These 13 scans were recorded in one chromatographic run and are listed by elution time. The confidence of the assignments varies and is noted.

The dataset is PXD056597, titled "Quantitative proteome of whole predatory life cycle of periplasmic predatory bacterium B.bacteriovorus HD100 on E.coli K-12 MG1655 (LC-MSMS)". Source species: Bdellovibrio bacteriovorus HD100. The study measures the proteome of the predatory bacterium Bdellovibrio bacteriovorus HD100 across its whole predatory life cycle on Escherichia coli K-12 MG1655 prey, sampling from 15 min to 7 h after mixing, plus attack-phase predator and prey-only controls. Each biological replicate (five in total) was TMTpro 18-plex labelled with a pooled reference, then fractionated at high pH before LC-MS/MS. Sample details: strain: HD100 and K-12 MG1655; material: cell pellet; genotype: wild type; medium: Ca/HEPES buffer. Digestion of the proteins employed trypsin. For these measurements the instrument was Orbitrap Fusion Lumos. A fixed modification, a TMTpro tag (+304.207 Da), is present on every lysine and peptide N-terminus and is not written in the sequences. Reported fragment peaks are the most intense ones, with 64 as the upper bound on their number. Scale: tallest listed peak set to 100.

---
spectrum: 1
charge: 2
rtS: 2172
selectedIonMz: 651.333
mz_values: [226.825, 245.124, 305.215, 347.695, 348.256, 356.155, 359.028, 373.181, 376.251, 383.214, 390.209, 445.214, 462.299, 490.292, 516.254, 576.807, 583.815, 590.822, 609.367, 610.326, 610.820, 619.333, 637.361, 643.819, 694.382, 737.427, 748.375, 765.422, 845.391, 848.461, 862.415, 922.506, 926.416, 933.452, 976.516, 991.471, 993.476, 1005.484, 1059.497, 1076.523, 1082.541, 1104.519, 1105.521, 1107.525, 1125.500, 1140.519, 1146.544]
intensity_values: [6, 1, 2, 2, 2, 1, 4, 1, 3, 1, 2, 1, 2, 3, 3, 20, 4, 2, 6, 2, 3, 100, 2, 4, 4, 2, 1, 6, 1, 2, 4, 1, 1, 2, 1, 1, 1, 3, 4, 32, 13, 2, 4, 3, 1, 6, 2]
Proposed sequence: ANFGAM[Oxidation]QSR, probability 0.90
Modified residues: oxidation on M6 | Precursor neutral mass: 1300.651 Da
Peaks accounted for: prec-CH4SO++ 619.333 | b5 765.422 | a3 609.367 | b4 694.382 | y8-CH4SO 862.415 | b2 490.292 | b1 376.251 | b3 637.361 | b6-CH4SO 848.461 | a2 462.299 | a5 737.427 | tag ion 305.215 | y3 390.209 | a1 348.256 | y7-CH4SO 748.375 | y2-NH3 245.124 | y8 926.416 | b7-CH4SO 976.516 | y3-NH3 373.181

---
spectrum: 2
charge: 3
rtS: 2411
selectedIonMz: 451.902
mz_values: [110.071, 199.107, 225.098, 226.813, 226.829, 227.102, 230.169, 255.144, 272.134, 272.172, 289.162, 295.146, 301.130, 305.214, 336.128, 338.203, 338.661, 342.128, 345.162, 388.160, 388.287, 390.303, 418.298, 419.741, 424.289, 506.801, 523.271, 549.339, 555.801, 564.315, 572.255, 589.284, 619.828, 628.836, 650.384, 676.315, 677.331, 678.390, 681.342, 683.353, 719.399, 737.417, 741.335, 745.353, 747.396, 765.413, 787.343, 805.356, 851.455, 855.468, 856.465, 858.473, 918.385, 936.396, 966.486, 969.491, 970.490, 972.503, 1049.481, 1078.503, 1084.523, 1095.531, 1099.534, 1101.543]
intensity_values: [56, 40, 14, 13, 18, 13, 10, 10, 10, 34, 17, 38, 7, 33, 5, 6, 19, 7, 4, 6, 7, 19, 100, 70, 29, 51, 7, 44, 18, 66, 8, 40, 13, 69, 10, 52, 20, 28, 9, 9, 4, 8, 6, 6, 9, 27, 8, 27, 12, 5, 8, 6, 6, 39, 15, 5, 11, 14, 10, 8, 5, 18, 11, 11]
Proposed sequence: LMESHYNR, probability 0.99
Modified residues: only the fixed ones | Precursor neutral mass: 1352.684 Da
Peaks accounted for: b1 418.298 | immonium H 110.071 | y5 676.315 | b2 549.339 | y4 589.284 | y7 936.396 | y4++ 295.146 | tag ion 305.214 | b4 765.413 | y6 805.356 | a1 390.303 | y5++ 338.661 | y2 289.162 | SH internal 225.098 | y2-NH3 272.134 | a3 650.384 | b4-H2O 747.396 | a4 737.417 | y4-NH3 572.255 | y6-H2O 787.343 | HY internal 301.130 | SHY internal 388.160 | y7-H2O 918.385

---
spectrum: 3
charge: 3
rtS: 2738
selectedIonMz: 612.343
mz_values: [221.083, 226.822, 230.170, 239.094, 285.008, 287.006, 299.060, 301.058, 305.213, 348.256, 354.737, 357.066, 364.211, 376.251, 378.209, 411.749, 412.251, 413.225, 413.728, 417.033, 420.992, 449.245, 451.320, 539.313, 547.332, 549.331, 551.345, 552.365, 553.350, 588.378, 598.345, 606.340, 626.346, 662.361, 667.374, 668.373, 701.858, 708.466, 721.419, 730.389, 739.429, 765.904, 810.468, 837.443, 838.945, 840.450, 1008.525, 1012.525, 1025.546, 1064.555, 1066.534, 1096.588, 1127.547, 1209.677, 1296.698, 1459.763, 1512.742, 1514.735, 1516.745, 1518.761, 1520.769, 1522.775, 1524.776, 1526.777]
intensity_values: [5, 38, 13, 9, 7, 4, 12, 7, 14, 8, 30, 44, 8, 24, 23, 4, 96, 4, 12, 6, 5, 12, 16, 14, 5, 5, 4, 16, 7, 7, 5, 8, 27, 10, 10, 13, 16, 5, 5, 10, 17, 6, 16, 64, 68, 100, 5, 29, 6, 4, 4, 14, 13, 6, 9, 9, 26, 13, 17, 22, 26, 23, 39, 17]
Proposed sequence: AYSIASDDRTK, probability 0.99
Modified residues: only the fixed ones | Precursor neutral mass: 1834.007 Da
Peaks accounted for: y4++ 412.251 | y3++ 354.737 | b7 1012.525 | b3 626.346 | b1 376.251 | b4 739.429 | y2 552.365 | y1 451.320 | b5 810.468 | b2 539.313 | tag ion 305.213 | y7 1096.588 | b8 1127.547 | y10++ 730.389 | y10 1459.763 | y9 1296.698 | a1 348.256 | prec-H2O+++ 606.340 | y6 1025.546 | y8 1209.677 | y6-NH3 1008.525 | b4-H2O 721.419 | y3 708.466 | a3 598.345

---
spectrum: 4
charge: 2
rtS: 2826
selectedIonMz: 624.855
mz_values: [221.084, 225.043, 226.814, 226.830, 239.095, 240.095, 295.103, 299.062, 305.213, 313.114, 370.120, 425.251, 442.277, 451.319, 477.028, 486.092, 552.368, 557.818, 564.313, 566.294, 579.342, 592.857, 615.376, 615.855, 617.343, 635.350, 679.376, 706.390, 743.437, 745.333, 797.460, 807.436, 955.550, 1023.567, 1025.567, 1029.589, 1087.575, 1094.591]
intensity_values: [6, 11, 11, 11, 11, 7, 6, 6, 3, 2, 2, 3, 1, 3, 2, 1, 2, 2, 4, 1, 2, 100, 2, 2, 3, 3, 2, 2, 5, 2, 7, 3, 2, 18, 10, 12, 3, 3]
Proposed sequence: M[Oxidation]GGLQPLGR, probability 0.90
Modified residues: oxidation on M1 | Precursor neutral mass: 1247.695 Da
Peaks accounted for: prec-CH4SO++ 592.857 | y8 797.460 | b5-CH4SO 743.437 | y4-NH3 425.251 | b5 807.436 | tag ion 305.213 | b4-CH4SO 615.376 | b4 679.376 | prec-H2O++ 615.855 | y4 442.277 | b3 566.294

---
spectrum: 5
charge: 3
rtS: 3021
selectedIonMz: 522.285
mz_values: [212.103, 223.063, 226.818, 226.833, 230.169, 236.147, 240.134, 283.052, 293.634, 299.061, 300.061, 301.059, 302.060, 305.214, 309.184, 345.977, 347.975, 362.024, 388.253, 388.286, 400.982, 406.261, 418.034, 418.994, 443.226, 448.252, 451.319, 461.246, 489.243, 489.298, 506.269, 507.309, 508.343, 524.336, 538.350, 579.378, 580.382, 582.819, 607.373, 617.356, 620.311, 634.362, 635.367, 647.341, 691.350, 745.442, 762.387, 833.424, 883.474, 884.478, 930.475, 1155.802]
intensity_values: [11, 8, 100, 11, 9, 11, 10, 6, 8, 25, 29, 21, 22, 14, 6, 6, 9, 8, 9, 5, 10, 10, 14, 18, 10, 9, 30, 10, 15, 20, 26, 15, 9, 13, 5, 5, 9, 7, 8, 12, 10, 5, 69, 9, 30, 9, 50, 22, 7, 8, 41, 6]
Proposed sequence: TTQPAAANPFSR, probability 0.99
Modified residues: only the fixed ones | Precursor neutral mass: 1563.833 Da
Peaks accounted for: b3 635.367 | y7 762.387 | y9 930.475 | y6 691.350 | y4 506.269 | y8 833.424 | b2-H2O 489.298 | y4-NH3 489.243 | b2 507.309 | tag ion 305.214 | b3-H2O 617.356 | b1 406.261 | PAA internal 240.134 | y5 620.311 | a3 607.373

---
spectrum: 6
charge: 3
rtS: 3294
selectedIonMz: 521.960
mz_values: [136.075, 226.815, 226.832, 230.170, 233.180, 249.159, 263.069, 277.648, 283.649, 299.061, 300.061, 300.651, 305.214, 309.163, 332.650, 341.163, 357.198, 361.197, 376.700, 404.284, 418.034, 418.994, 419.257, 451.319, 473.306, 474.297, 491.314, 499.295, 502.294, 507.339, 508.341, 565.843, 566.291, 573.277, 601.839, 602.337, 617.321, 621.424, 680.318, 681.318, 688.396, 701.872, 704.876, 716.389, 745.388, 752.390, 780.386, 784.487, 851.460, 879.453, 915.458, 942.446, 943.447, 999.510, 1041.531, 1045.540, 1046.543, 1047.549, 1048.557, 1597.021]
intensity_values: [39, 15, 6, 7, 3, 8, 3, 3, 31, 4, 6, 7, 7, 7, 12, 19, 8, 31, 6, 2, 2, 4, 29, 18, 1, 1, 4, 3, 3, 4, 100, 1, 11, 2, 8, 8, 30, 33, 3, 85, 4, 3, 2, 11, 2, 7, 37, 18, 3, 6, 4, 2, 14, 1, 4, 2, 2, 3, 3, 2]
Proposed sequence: NM[Oxidation]DVYLGK, probability 0.99
Modified residues: oxidation on M2 | Precursor neutral mass: 1562.858 Da
Peaks accounted for: y2 508.341 | b3 681.318 | immonium Y 136.075 | b4 780.386 | y3 621.424 | b3-CH4SO 617.321 | b1 419.257 | y1 451.319 | y4 784.487 | b5 943.447 | b4-CH4SO 716.389 | b2 566.291 | a4 752.390 | tag ion 305.214 | b5-CH4SO 879.453 | y2-NH3 491.314 | a5 915.458 | b2-CH4SO 502.294 | M[Oxidation]D internal 263.069

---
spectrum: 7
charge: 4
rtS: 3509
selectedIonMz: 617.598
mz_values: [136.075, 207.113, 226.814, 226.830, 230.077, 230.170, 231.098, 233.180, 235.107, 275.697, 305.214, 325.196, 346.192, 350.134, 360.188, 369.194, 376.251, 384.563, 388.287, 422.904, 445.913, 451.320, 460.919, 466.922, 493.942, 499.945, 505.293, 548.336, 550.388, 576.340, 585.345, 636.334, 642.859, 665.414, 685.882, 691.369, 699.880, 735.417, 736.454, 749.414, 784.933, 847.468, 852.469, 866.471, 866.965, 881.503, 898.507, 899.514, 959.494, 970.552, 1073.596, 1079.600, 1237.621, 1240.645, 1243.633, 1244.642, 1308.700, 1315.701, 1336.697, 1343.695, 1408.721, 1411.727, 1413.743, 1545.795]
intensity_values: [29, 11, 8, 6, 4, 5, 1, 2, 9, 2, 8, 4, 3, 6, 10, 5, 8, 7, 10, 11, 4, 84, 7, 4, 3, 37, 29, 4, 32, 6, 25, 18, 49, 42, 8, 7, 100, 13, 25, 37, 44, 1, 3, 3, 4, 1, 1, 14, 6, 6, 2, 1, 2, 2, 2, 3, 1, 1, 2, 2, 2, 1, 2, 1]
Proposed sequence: AEMTKDNVAYADVK, probability 0.99
Modified residues: only the fixed ones | Precursor neutral mass: 2466.363 Da
Peaks accounted for: b7++ 699.880 | y1 451.320 | b6++ 642.859 | b9++ 784.933 | y3 665.414 | b8++ 749.414 | y2 550.388 | immonium Y 136.075 | b2 505.293 | y4 736.454 | b5++ 585.345 | b3 636.334 | y5 899.514 | AY-CO internal 207.113 | AY internal 235.107 | tag ion 305.214 | b1 376.251 | b7-NH3++ 691.369 | YAD internal 350.134 | y6 970.552 | b5-H2O++ 576.340 | b12++ 959.494 | DN internal 230.077 | b10++ isotope 866.965 | KD internal 548.336 | b10++ 866.471 | y2++ 275.697 | y5-H2O 881.503

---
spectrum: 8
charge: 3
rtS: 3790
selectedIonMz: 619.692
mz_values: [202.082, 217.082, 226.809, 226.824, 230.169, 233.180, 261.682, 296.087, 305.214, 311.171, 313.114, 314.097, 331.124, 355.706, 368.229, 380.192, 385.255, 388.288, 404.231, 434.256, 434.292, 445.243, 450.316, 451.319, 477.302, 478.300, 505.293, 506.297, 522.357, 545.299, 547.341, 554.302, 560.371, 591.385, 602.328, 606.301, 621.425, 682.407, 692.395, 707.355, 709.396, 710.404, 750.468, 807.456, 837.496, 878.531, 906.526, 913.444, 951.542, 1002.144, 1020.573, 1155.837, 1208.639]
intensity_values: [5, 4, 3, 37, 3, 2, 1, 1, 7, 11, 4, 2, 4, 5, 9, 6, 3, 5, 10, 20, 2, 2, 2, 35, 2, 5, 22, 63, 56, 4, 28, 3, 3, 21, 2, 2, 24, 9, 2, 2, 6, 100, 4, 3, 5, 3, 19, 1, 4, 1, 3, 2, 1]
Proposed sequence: ELYPVNSEVAK, probability 0.99
Modified residues: only the fixed ones | Precursor neutral mass: 1856.054 Da
Peaks accounted for: b3 710.404 | y2 522.357 | y1 451.319 | b2 547.341 | y3 621.425 | b1 434.256 | b5 906.526 | PVN internal 311.171 | a3 682.407 | tag ion 305.214 | y5 837.496 | NS internal 202.082 | NSE internal 331.124 | y6 951.542 | y4 750.468 | NSE-H2O internal 313.114 | SE internal 217.082 | b4 807.456 | b6 1020.573 | a5 878.531 | b3-H2O 692.395 | y1-NH3 434.292 | y2++ 261.682

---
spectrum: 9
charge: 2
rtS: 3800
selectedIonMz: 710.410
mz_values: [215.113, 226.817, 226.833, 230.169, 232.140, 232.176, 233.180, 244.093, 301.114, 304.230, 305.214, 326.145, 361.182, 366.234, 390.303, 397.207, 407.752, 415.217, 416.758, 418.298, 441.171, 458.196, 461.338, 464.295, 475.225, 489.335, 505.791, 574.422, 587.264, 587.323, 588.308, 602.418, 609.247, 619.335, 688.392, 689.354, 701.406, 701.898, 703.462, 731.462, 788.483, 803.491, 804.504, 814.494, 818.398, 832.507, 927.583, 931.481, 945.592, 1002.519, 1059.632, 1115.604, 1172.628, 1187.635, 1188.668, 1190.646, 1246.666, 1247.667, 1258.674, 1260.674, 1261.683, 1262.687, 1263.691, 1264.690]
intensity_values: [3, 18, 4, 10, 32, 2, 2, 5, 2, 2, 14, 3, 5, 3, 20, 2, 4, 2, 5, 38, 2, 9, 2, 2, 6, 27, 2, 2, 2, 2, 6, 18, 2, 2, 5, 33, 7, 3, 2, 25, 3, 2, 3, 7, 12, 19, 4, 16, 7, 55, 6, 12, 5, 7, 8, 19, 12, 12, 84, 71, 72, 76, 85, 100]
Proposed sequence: IAIETLNEGR, probability 0.99
Modified residues: only the fixed ones | Precursor neutral mass: 1418.805 Da
Peaks accounted for: y9 1002.519 | b1 418.298 | y6 689.354 | y2 232.140 | b2 489.335 | b4 731.462 | a1 390.303 | b5 832.507 | b3 602.418 | y8 931.481 | tag ion 305.214 | y7 818.398 | y4-NH3 458.196 | b8 1188.668 | b5-H2O 814.494 | b6 945.592 | prec-H2O++ 701.406 | b7 1059.632 | y5 588.308 | y4 475.225 | y3 361.182 | b6-H2O 927.583 | prec-NH3++ 701.898 | y2-NH3 215.113 | AIET internal 415.217 | a3 574.422 | a4 703.462 | NEG internal 301.114 | a2 461.338

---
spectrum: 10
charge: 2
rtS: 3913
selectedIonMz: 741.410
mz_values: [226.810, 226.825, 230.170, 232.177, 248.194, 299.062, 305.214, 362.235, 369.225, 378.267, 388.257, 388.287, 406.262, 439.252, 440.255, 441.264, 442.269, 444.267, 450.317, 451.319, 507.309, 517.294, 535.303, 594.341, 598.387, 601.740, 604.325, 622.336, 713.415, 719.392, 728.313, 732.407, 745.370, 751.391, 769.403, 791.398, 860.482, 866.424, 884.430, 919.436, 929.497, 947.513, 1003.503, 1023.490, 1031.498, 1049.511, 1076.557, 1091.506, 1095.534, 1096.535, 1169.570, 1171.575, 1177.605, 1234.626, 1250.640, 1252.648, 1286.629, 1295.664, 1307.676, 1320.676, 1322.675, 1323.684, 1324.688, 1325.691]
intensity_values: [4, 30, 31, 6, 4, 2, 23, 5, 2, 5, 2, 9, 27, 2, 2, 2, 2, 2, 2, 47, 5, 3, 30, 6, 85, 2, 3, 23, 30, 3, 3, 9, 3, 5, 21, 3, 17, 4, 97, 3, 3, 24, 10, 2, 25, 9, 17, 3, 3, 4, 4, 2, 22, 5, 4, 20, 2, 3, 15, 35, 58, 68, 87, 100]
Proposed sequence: TESFDFK, probability 0.99
Modified residues: only the fixed ones | Precursor neutral mass: 1480.805 Da
Peaks accounted for: b5 884.430 | y2 598.387 | y1 451.319 | y3 713.415 | b2 535.303 | b1 406.262 | b6 1031.498 | y5 947.513 | tag ion 305.214 | b3 622.336 | b4 769.403 | y6 1076.557 | y4 860.482 | a6 1003.503 | prec-H2O++ 732.407 | a3 594.341 | a1 378.267 | a2 507.309 | b4-H2O 751.391 | b5-H2O 866.424 | b3-H2O 604.325 | b2-H2O 517.294 | y5-H2O 929.497

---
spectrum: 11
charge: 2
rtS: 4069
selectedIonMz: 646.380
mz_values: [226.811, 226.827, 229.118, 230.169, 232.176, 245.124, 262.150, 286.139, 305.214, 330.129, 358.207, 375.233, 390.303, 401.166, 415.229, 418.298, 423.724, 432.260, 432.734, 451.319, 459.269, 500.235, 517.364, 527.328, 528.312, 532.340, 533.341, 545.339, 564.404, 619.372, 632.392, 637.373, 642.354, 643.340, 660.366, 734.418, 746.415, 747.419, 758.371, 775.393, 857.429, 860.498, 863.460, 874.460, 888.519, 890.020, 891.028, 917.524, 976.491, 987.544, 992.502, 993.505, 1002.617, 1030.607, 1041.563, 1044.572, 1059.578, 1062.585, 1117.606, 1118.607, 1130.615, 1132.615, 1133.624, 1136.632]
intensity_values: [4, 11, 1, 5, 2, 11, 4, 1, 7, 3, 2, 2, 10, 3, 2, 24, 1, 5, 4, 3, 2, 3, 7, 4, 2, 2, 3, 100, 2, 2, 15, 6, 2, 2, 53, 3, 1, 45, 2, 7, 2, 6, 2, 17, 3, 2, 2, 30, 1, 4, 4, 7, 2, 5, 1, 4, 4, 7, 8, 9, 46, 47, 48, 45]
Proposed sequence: IVDDLGISR, probability 0.99
Modified residues: only the fixed ones | Precursor neutral mass: 1290.745 Da
Peaks accounted for: y5 545.339 | y6 660.366 | b4 747.419 | b6 917.524 | b1 418.298 | y8 874.460 | b3 632.392 | y2-NH3 245.124 | a1 390.303 | b2 517.364 | y7 775.393 | tag ion 305.214 | prec-H2O++ 637.373 | b5 860.498 | y4 432.260 | b7 1030.607 | y2 262.150 | y5-H2O 527.328 | DDLG internal 401.166 | VDD internal 330.129 | y6-H2O 642.354 | y6-NH3 643.340 | y4-NH3 415.229 | y5-NH3 528.312 | y7-NH3 758.371 | y8-NH3 857.429 | y3-NH3 358.207 | a7 1002.617 | y3 375.233 | DL internal 229.118 | DLG internal 286.139

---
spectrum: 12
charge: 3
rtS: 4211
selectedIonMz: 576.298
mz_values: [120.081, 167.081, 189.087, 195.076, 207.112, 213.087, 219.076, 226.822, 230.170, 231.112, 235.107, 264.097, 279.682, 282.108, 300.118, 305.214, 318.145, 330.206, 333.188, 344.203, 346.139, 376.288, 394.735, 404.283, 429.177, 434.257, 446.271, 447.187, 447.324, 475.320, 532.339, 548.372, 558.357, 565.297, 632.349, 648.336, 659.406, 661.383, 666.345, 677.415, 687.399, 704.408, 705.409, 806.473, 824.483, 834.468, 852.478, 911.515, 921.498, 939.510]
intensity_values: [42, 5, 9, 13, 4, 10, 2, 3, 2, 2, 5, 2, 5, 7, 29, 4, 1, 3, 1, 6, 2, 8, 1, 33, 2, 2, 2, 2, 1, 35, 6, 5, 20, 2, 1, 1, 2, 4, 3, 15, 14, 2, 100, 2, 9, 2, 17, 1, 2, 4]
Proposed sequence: EMTIDNSWIASR, probability 0.90
Modified residues: only the fixed ones | Precursor neutral mass: 1725.872 Da
Peaks accounted for: tag ion 305.214 | b3 666.345 | y4 446.271 | b2 565.297 | b1 434.257 | y5 632.349 | b3-H2O 648.336 | y3 333.188

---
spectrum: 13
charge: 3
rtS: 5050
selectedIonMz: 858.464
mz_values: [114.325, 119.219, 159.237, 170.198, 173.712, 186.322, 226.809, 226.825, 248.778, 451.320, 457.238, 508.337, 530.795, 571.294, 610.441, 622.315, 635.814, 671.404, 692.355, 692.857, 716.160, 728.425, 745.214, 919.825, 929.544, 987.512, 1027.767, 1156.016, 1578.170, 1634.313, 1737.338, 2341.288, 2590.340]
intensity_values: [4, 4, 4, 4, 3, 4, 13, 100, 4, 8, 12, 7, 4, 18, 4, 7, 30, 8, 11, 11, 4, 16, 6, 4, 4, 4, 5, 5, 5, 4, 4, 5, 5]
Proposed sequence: DHGLADLDELYVTVGYGK, probability 0.55; else DHGIADLDELYVTVGYGK, probability 0.30
Leucine and isoleucine cannot be told apart here.
Precursor neutral mass: 2572.370 Da
Peaks accounted for (first sequence): b9++ 635.814 | b8++ 571.294 | y4 728.425 | b6++ 457.238 | b10++ isotope 692.857 | b10++ 692.355 | y3 671.404 | y1 451.320 | y2 508.337